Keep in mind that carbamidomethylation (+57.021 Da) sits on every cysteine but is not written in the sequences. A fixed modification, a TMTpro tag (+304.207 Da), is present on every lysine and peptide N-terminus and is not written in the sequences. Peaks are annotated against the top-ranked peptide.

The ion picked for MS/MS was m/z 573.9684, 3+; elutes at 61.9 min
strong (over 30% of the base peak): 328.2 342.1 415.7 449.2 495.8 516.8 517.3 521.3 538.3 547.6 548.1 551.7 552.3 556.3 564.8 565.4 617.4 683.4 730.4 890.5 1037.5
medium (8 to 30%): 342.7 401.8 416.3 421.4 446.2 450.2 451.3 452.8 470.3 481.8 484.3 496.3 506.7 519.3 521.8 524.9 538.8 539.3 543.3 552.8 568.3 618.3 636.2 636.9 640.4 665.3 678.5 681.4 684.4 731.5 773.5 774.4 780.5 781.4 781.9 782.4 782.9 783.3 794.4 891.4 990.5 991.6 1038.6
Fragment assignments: 890.5 y_8, 617.4 y_6, 552.3 b_7^2, 495.8 b_6^2, 1037.5 y_9, 415.7 b_5^2, 730.4 y_7, 683.4 b_4, 449.2 b_2, 891.4 y_8+i, 519.3 y_9^2, 543.3 y_5-17 or b_7-18^2, 731.5 y_7+i, 990.5 b_6, 1038.6 y_9+i, 618.3 y_6+i, 773.5 b_12^2, 684.4 b_4+i, 991.6 b_6+i, 421.4 a_2, 681.4 b_10^2
Candidate: GSPHFCLGNSLAR, probability 99%
Formula: C68[13C]7H119N21[15N]2O21S
Theoretical neutral mass: 1718.8847 Da
Error: -0.8 ppm
Intensity explained: 36%
Cleavages seen: 7 of 12
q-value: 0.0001
Protein: Putative cytochrome P450 hydroxylase (KY5_2597, A0A291Q7Z9)
Organism: Streptomyces formicae
Precursor neutral mass: 1718.883 Da
Order taken from the database: G1-S2, P3-H4, G8-S10, L11-A12

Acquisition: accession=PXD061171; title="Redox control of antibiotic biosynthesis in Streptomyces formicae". The sample is from Streptomyces formicae. Experimental condition: material: whole-cell biomass; medium: SFM agar; time: 5 days growth. Digestion protease: trypsin. Run on Orbitrap Eclipse, fragmented with CID. MS2 resolution: low (0.5 m/z tolerance).